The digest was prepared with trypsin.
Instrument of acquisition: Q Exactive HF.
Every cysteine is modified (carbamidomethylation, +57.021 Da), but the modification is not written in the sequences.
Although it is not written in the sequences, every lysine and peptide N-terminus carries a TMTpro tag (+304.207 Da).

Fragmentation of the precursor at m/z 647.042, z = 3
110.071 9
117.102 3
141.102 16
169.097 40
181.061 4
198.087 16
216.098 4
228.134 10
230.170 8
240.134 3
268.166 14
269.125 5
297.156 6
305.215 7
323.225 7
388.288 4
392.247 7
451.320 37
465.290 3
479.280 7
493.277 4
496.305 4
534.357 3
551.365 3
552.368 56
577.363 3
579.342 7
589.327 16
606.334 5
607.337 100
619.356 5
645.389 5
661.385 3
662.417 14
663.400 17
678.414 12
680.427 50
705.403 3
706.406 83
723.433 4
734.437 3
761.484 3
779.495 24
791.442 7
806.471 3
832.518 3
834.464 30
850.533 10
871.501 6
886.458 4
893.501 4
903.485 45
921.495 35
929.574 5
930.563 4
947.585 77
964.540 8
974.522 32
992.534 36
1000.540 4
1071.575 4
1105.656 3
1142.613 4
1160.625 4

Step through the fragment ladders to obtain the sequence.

The precursor ion (m/z 647.042, charge 3+) has a neutral mass of 1938.104 Da.

y series (read from the C-terminus; start 19.018, water plus a proton):
y1 451.320: +432.302 = K(+304.21)
y2 552.368: +101.048 = T
y3 680.427: +128.059 = Q
y4 779.495: +99.068 = V
y5 850.533: +71.038 = A
y6 947.585: +97.052 = P
y8 1105.656: +158.071 = a gap that could be A + S, or G + T
MH+ - last y ion: 833.46 = residues not identified by this step

b fragments, read from the N-terminus, starting with one proton (1.007):
b1 392.247: +391.240 = S with the terminal +304.21
b2 479.280: +87.033 = S
b3 607.337: +128.057 = Q
b4 706.406: +99.069 = V
b5 834.464: +128.058 = Q
b6 921.495: +87.031 = S
b7 992.534: +71.039 = A
b9 1160.625: +168.091 = a gap that could be A + P

Answer: the peptide is SSQVQSAPAVQTK, with calculated mass 1938.103 Da.

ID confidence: secure, 99%
Fragment assignments:
mz,ion
141.102,int(AP-28)
169.097,int(AP)
198.087,int(SQ-18)
216.098,int(SQ)
228.134,int(QV)
240.134,int(APA)
268.166,int(PAV)
305.215,tag ion
392.247,b1
451.320,y1
465.290,y6-18^2+
479.280,b2
534.357,y2-18
552.368,y2
579.342,a3
589.327,b3-18
607.337,b3
662.417,y3-18
663.400,y3-17
678.414,a4
680.427,y3
706.406,b4
761.484,y4-18
779.495,y4
806.471,a5
832.518,y5-18
834.464,b5
850.533,y5
893.501,a6
903.485,b6-18
921.495,b6
929.574,y6-18
930.563,y6-17
947.585,y6
964.540,a7
974.522,b7-18
992.534,b7
1071.575,b8-18
1105.656,y8
1142.613,b9-18
1160.625,b9